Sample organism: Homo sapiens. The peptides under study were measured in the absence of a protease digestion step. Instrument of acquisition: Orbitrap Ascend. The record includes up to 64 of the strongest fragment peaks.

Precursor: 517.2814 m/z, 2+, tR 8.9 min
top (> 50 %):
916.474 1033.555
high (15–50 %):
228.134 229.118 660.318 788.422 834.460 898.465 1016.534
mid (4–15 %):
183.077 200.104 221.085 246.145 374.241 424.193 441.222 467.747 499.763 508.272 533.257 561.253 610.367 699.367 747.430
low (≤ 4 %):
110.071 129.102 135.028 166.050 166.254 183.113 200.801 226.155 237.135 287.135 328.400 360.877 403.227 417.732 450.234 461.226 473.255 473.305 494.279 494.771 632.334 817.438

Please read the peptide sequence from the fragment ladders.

A precursor at m/z 517.2814 with charge 2+ means a neutral mass of 1032.548 Da.

y ions in order from the C-terminus, measured from water plus a proton (19.018):
y2 246.145: +227.127 = a gap that fits A + R, or L/I + N, or Q + V (order open)
y3 374.241: +128.096 = K
y4 473.305: +99.064 = V
y5 610.367: +137.062 = H
y6 747.430: +137.063 = H
y7 834.460: +87.030 = S
From the end of the y ladder to the whole peptide (MH+): 199.10 = a gap that fits A + Q (order open)

b ions read from the N-terminal end; the starting point is a proton (1.007):
b2 200.104: +199.097 = a gap that fits A + Q (order open)
b3 287.135: +87.031 = S
b4 424.193: +137.058 = H
b5 561.253: +137.060 = H
b6 660.318: +99.065 = V
b7 788.422: +128.104 = K
b8 916.474: +128.052 = Q
The last b ion falls 99.07 short of MH+ minus water, which corresponds to V

Combined: [gap 199.097]SHHVKQV. These steps give only the mass of each gap.

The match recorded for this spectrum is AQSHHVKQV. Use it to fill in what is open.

199.097 Da is AQ, whose residues add up to 199.096.
The peptide's calculated mass is 1032.546 Da.

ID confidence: secure, 99%
Fragment annotation:
  1033.555 precursor
  916.474 b8
  788.422 b7
  898.465 b8-H2O
  834.460 y7
  660.318 b6
  228.134 y2-H2O
  229.118 y2-NH3
  561.253 b5
  374.241 y3
  610.367 y5
  200.104 b2
  747.430 y6
  246.145 y2
  508.272 precursor-H2O^2
  533.257 a5
  424.193 b4
  183.077 b2-NH3
  473.305 y4
  417.732 y7^2
  110.071 H immonium
  473.255 y8-NH3^2
  817.438 y7-NH3
  287.135 b3
  461.226 int(SHHV)
  237.135 int(HV)
  450.234 b8-NH3^2